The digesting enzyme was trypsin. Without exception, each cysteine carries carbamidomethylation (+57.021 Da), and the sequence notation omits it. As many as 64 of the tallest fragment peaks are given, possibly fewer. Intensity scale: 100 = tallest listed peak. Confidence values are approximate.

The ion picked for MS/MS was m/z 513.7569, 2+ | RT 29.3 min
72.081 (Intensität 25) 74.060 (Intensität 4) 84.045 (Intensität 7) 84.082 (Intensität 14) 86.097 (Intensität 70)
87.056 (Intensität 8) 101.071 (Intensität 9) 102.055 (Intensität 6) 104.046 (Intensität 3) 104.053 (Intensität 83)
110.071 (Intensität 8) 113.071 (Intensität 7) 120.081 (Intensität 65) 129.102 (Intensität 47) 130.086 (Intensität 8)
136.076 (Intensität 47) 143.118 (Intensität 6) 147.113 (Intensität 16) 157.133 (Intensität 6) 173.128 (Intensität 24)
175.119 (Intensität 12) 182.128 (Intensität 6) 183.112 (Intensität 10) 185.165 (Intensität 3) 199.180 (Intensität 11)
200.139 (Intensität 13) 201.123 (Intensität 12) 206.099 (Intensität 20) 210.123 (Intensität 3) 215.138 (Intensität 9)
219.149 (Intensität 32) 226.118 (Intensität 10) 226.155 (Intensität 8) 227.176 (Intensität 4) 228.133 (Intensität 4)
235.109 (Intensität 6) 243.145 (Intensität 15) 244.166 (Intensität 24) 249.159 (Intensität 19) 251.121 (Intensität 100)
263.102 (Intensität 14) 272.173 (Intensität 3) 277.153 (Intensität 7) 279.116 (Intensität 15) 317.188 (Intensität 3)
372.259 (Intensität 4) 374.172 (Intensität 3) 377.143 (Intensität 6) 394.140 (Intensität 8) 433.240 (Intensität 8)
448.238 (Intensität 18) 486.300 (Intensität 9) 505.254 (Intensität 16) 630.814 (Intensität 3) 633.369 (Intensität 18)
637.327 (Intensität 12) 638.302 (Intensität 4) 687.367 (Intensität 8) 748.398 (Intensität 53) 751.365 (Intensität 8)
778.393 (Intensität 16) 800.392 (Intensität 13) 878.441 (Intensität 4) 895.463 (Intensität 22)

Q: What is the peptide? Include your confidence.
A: MFDFNKPK (very strong)

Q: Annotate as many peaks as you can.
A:
m/z 147.113: y1
m/z 244.166: y2
m/z 372.259: y3
m/z 486.300: y4
m/z 633.369: y5
m/z 317.188: y5++
m/z 748.398: y6
m/z 895.463: y7
m/z 448.238: y7++
m/z 279.116: b2
m/z 394.140: b3
m/z 129.102: y1-H2O
m/z 130.086: y1-NH3
m/z 226.155: y2-H2O
m/z 878.441: y7-NH3
m/z 251.121: a2
m/z 235.109: FD-CO internal
m/z 243.145: NK internal
m/z 263.102: FD internal
m/z 377.143: DFN internal
m/z 84.082: imm K-NH3
m/z 87.056: imm N
m/z 104.053: imm M
m/z 120.081: imm F